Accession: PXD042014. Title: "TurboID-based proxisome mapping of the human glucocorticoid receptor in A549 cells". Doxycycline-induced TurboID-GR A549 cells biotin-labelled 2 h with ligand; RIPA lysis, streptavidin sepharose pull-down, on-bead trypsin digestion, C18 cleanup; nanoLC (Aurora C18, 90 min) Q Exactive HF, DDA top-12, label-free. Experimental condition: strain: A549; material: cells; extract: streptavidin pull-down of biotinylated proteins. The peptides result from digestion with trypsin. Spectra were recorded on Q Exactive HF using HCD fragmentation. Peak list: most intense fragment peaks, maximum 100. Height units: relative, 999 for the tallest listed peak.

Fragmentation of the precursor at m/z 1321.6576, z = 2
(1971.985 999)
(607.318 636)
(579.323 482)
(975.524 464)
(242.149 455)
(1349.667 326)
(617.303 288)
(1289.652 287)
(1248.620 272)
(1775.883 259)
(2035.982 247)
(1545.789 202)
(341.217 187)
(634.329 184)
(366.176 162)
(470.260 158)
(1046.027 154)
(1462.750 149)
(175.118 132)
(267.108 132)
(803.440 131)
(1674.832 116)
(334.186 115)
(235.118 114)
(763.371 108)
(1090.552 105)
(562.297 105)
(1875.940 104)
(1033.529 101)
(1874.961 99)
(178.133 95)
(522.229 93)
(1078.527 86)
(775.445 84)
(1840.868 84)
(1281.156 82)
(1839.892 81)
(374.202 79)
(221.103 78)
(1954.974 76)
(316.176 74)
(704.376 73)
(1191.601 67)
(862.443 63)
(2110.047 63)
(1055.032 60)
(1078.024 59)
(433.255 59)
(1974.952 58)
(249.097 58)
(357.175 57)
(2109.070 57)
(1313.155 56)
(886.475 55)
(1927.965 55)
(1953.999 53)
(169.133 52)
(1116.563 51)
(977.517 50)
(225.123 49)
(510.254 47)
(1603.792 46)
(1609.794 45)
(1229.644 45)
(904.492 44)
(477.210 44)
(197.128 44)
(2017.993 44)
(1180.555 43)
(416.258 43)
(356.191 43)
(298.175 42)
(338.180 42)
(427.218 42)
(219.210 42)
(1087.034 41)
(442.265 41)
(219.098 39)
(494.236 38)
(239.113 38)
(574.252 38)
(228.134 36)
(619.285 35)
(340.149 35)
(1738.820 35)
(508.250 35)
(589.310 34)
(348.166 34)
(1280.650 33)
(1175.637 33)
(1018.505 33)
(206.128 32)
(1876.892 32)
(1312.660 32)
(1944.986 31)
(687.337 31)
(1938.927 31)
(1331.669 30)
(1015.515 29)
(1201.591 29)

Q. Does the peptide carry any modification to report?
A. Yes, the peptide bears oxidation on M10 and dioxidation on W19.

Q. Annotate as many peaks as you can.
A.
- y1 +R, 175.118
- y3 +QL, 416.258
- y4 +W[+31.9898], 634.329
- y5 +E, 763.371
- y6 +V, 862.443
- y7 +L, 975.524
- y8 +D, 1090.552
- y9 +T, 1191.601
- y10 +G, 1248.620
- y11 +T, 1349.667
- y12 +I, 1462.750
- y13 +M[+15.9949], 1609.794
- y14 +E, 1738.820
- y15 +T, 1839.892
- y16 +V, 1938.927
- y17 +P, 2035.982
- y17 2+, 1018.505
- y18 2+ +H, 1087.034
- b2 +LQ, 242.149
- b3 +V, 341.217
- b4 +E, 470.260
- b5 +H, 607.318
- b6 +P, 704.376
- b7 +V, 803.440
- b8 +T, 904.492
- b9 +E, 1033.529
- b10 +M[+15.9949], 1180.555
- y4-NH3, 617.303
- y11-H2O, 1331.669
- y13-CH4SO, 1545.789
- y14-CH4SO, 1674.832
- y15-CH4SO, 1775.883
- y17-CH4SO, 1971.985
- y17-H2O, 2017.993
- y18-CH4SO, 2109.070
- y18-CH4SO 2+, 1055.032
- y18-H2O 2+, 1078.024
- y18-NH3 2+, 1078.527
- b2-NH3, 225.123
- b5-H2O, 589.310
- b6-NH3, 687.337
- b8-H2O, 886.475
- b9-H2O, 1015.515
- b10-CH4SO, 1116.563
- b11-CH4SO, 1229.644
- b15-CH4SO, 1603.792
- b18-CH4SO, 1944.986
- a4, 442.265
- a5, 579.323
- a7, 775.445
- precursor-CH4SO 2+, 1289.652
- precursor-H2O 2+, 1312.660
- precursor-NH3 2+, 1313.155
- PV-CO internal, 169.133
- PV internal, 197.128
- QV internal, 228.134
- HP internal, 235.118
- EH-CO internal, 239.113
- EH-H2O internal, 249.097
- EH internal, 267.108
- PVT internal, 298.175
- HPV internal, 334.186
- VEH-H2O internal, 348.166
- QVE internal, 357.175
- VEH internal, 366.176
- PVTE internal, 427.218
- QVEH internal, 494.236
- PVTEM[+15.9949] internal, 574.252

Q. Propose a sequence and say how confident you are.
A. LQVEHPVTEM[+15.9949]ITGTDLVEW[+31.9898]QLR (prob. 90%)

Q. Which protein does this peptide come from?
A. Methylcrotonoyl-CoA carboxylase subunit alpha, mitochondrial (MCCC1, Q96RQ3), residues 340 to 361.

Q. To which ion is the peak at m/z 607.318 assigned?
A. That peak, m/z 607.318, is b5: the first 5 residues (LQVEH), charge 1+.